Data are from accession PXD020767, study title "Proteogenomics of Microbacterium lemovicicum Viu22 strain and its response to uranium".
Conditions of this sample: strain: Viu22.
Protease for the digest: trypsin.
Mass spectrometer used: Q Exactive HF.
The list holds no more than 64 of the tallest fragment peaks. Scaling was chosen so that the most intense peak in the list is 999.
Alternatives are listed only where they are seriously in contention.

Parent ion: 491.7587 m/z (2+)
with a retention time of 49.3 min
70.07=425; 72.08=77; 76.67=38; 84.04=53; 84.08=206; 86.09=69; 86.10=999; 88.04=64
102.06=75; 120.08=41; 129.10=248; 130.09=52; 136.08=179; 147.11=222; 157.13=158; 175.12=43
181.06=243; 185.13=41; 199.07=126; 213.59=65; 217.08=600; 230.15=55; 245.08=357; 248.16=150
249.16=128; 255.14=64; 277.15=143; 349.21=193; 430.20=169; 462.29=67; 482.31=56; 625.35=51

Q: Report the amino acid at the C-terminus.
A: That is lysine (K).

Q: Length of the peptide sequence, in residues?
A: Number of residues: 8.

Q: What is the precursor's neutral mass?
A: 981.503 Da, calculated as (m/z − 1.00728) × 2.

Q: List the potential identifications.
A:
- DELYITTK (prob. 0.99)

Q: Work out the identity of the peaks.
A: 84.04: Imm-E-H2O, 84.08: Imm-K-NH3, 86.10: Imm-L/I, 88.04: a1, 102.06: Imm-E, 129.10: y1-H2O, 130.09: y1-NH3, 136.08: Imm-Y, 147.11: y1, 217.08: a2, 230.15: y2-H2O, 245.08: b2, 248.16: y2, 249.16: int. LY-CO, 277.15: int. LY, 349.21: y3, 462.29: y4

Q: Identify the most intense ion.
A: Peak m/z 86.10 -> Imm-L/I: the immonium ion of leucine or isoleucine.

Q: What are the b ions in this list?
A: b2.

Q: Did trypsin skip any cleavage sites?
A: No, none.

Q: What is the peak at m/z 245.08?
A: The peak at m/z 245.08 belongs to b2, i.e. the first 2 residues (DE), charge 1+.